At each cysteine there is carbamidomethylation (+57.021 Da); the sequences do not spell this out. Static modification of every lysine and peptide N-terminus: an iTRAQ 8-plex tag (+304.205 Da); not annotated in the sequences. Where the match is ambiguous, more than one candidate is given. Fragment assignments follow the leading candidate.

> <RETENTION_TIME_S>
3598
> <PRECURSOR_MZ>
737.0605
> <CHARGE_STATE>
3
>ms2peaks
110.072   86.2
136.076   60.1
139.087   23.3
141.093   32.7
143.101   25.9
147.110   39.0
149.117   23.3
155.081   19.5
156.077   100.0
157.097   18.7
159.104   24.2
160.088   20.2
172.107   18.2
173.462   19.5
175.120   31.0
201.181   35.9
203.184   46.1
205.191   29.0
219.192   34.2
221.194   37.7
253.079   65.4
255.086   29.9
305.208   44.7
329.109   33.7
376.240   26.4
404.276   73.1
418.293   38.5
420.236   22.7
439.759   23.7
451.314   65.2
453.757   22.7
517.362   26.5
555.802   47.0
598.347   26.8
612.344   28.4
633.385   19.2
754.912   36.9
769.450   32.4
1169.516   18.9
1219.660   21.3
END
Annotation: 110.072 immonium H | 156.077 y1 | 404.276 b1 | 453.757 b5^2 | 517.362 b2 | 555.802 b7^2 | 612.344 b8^2 | 754.912 b11^2 | 769.450 b4
Suggested sequence: VIHDHFGIVEGLMTTVH
Match confidence: secure
PTMs: only the fixed ones; Chemical formula: C93[13C]7H157N26[15N]O27S; Measured neutral mass: 2208.160 Da; Specificity: one end was not made by the enzyme; Order taken from the database: H3-D4, F6-G7, V9-G11, L12-V16

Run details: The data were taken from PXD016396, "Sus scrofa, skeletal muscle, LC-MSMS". Taxonomy: Sus scrofa domesticus. Weaned piglets were fed a control diet (1.31% lysine), a lysine-deficient diet (0.83%), or a lysine-deficient diet followed by rescue with the control level, to test whether satellite cells and the mTORC1 pathway mediate lysine-driven muscle growth. Longissimus dorsi muscle from day 28 was analysed by 8-plex iTRAQ proteomics, with the three diet groups multiplexed in each run. The sample: run type: fraction series; strain: Duroc x Landrace x Large White crossbred; material: longissimus dorsi skeletal muscle; multiplexed diets: control (1.31% lysine), lysine deficiency (0.83% lysine), lysine rescue, pooled reference; fraction: 14. Cleavage enzyme: trypsin. Acquired on Orbitrap Fusion with HCD.